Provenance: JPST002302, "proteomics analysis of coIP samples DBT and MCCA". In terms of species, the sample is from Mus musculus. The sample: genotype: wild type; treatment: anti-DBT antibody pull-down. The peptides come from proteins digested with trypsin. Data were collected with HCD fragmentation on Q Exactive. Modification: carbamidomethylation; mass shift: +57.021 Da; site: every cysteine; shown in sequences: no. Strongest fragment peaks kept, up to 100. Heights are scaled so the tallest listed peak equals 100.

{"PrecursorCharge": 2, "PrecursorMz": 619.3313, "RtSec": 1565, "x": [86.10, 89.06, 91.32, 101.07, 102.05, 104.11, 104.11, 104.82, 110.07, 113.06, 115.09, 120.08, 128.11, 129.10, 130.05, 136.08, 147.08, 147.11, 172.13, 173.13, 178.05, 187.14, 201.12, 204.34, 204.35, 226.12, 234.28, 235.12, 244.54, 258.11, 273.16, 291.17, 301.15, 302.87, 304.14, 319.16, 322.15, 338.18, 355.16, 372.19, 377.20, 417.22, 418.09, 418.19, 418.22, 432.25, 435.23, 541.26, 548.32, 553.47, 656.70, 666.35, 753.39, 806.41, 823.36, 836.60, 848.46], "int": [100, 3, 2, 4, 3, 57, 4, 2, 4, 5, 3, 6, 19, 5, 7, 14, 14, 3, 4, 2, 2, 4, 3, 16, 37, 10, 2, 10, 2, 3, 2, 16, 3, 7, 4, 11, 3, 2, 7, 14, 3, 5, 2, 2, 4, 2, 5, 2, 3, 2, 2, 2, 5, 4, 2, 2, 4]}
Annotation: y1 (147.08), y3 (372.19), y7 (806.41), b2 (319.16), b3 (432.25), b5 (666.35), b6 (753.39), b6(2+) (377.20), y1-NH3 (130.05), y2-NH3 (258.11), y3-NH3 (355.16), b2-H2O (301.15), b7-H2O (848.46), a1 (128.11), a2 (291.17), internal-SL-CO (173.13), internal-SL (201.12), internal-PQ (226.12), internal-PH (235.12), internal-PHS-H2O (304.14), internal-PHS (322.15), internal-HSL (338.18), internal-LPHS (435.23), imm L/I (86.10), imm Q (101.07), imm H (110.07), imm Y (136.08)
Plausible peptides:
1) [Acetyl]-IYLPHSLPQQ (strong, 85%)
PTMs: acetylation on the N-terminus
Calculated monoisotopic mass: 1236.6503 Da
Mass error: -1.8 ppm
Share of listed intensity explained: 59%
Cleavages seen: 6 of 9
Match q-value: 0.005
Measured neutral mass: 1236.648 Da
Residues whose order the peaks leave open: I1-Y2, P4-H5, P8-Q9